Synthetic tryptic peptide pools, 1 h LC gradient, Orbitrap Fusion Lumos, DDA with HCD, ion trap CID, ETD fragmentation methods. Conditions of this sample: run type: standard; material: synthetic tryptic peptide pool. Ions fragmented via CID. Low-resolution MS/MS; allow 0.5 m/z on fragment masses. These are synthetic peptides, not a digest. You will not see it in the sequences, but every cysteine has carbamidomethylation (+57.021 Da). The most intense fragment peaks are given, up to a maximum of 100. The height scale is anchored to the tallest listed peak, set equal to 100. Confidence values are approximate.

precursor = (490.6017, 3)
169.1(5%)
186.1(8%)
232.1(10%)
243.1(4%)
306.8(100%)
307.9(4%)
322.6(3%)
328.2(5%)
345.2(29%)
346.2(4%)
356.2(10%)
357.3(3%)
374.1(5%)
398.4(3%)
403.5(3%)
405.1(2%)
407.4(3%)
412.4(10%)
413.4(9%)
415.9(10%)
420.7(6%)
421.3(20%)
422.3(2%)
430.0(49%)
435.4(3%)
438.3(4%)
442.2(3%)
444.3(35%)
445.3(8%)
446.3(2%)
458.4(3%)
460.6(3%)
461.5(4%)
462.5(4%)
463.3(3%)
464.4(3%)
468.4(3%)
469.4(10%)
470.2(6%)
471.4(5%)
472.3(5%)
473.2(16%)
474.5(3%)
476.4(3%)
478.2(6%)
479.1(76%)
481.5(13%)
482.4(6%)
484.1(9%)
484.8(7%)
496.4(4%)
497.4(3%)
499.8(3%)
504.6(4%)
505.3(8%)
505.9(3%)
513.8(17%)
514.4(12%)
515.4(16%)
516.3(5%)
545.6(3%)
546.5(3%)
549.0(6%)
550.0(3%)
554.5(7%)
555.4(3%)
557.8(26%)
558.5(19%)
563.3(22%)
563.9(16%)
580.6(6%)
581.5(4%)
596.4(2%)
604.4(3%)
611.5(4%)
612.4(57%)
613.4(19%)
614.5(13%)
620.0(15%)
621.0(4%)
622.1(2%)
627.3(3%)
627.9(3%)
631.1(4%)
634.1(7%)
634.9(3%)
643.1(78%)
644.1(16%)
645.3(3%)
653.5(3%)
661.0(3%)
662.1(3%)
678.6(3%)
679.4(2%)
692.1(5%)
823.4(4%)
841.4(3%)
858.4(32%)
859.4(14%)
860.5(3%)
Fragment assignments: y(6)²⁺ 306.8 | y(12)²⁺ 643.1 | y(6) 612.4 | b(8)²⁺ 430.0 | y(4) 444.3 | b(8) 858.4 | y(3) 345.2 | y(10)²⁺ 557.8 | b(11)²⁺ 563.3 | y(6) 13C 613.4 | b(10)²⁺ 513.8 | y(5) 515.4 | b(12)²⁺ 620.0 | b(8) 13C 859.4 | b(9)-H2O²⁺ 469.4 | y(2) 232.1 | b(4) 356.2 | b(2) 186.1 | y(4) 13C 445.3 | y(5) 13C 516.3 | b(3) 243.1 | b(4) 13C 357.3
Possible sequences:
#1 GQGIMNKEPAVIGR, probability 0.99
PTMs: none; Calculated monoisotopic mass: 1468.7820 Da; Mass error: +0.8 ppm; Explained intensity: 54%; Cleavages seen: 8 of 13; Measured neutral mass: 1468.783 Da; Order not shown by the fragments: G1-Q2, M5-E8, G13-R14